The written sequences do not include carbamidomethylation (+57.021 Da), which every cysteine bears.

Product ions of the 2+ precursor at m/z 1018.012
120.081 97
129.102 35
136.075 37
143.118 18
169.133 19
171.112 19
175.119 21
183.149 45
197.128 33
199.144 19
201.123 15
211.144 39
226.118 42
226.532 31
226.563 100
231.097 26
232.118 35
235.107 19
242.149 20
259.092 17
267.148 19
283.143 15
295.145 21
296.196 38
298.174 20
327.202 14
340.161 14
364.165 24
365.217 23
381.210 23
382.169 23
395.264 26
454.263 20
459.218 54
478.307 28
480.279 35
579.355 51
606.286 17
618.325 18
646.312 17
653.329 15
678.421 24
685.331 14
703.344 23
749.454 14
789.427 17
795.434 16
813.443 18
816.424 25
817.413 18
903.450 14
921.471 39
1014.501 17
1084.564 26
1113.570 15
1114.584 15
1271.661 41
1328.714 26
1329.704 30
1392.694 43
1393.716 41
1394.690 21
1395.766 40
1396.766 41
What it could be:
- YFAEEPITPEELWAALR (confidence 90%)
Molecular formula: C96H139N21O28; Theoretical neutral mass: 2034.0098 Da; Intensity explained: 18%; Backbone bonds with an ion: 4 of 16; From protein: Elongation factor G (Ferpe_0029, H9U9J8); Residues: 215-231; Taxon: Fervidobacterium pennivorans; Neutral mass: 2034.009 Da; Order not fixed by the main ion series: Y1-A3, P6-T8, P9-L16
Peak annotations: 175.119 = y1 | 1084.564 = y9 | 1395.766 = y12 | 382.169 = b3 | 364.165 = b3-H2O | 283.143 = a2 | 120.081 = imm. F | 136.075 = imm. Y | 1396.766 = y12 M+1

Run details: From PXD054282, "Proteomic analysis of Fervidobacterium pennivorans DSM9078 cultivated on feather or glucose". The sample was sourced from Fervidobacterium pennivorans DSM 9078. Sample conditions: strain: DSM 9078; genome: CP003260. The protein sample was treated with trypsin for digestion. The instrument was Orbitrap Exploris 480.